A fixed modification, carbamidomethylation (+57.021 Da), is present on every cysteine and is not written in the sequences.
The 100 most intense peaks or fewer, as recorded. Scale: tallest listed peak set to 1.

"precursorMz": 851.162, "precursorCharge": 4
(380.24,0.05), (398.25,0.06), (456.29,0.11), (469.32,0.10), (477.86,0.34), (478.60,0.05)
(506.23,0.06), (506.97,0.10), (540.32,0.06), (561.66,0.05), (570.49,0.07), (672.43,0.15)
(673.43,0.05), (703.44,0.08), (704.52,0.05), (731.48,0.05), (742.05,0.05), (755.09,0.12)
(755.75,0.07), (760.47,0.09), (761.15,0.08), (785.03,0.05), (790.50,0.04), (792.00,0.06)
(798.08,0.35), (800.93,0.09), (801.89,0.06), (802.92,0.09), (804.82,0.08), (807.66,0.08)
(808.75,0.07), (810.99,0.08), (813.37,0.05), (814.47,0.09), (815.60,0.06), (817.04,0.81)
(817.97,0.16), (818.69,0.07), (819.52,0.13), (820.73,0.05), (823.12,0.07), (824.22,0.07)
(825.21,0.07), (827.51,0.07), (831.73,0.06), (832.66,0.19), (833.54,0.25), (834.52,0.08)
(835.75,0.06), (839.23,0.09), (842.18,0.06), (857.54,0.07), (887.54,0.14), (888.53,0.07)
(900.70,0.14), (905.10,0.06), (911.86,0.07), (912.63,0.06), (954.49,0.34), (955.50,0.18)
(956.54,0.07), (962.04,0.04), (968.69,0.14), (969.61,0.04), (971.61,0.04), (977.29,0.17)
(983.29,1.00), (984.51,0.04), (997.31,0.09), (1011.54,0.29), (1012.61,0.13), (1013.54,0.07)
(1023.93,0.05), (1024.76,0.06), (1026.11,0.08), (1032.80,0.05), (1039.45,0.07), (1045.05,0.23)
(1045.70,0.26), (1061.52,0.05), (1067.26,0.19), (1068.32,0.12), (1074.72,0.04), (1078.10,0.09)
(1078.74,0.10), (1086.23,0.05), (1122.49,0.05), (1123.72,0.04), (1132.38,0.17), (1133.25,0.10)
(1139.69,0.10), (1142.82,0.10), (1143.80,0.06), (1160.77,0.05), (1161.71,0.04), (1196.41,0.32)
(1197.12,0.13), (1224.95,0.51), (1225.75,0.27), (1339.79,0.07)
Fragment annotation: 703.44 (y7) | 857.54 (y9) | 954.49 (y10) | 477.86 (y10^2) | 1011.54 (y11) | 983.29 (y33^3) | 1045.05 (y35^3) | 1078.10 (y36^3) | 456.29 (b5) | 1132.38 (b26^2) | 1196.41 (b27^2) | 798.08 (b27^3) | 1224.95 (b28^2) | 817.04 (b28^3) | 900.70 (b31^3) | 755.09 (b17^2 or b26^3) | 760.47 (y8 or b9-18) | 1139.69 (y12 or y25-17^2) | 704.52 (y7 isotope) | 955.50 (y10 isotope) | 1012.61 (y11 isotope)
Call: GLVGEPGPAGSKGETGNKGEPGSAGAQGPPGPSGEEGK
Probability correct: 99%
Mods: none; Calculated mass: 3400.6131 Da; Share of listed intensity explained: 46%; From protein: Collagen alpha-2(I) chain (Col1a2, P02466); Precursor neutral mass: 3400.619 Da; Residues whose order the peaks leave open: G1-L2, G4-E5, P6-A26, P30-G31, P32-K38

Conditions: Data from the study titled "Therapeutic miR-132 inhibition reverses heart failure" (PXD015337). The sample was prepared from Rattus norvegicus. Membrane protein extraction (Mem-PER kit), urea/thiourea denaturation, DTT/iodoacetamide, acetone precipitation, trypsin digestion, C18 cleanup; nanoLC 2 h gradient, Orbitrap Fusion Lumos, CID MS2 in ion trap; each sample injected twice. Sample details: material: neonatal rat cardiomyocytes, membrane protein fraction. Digestion: trypsin. Recorded on Orbitrap Fusion Lumos. The fragment scans are low resolution (about ±0.5 m/z).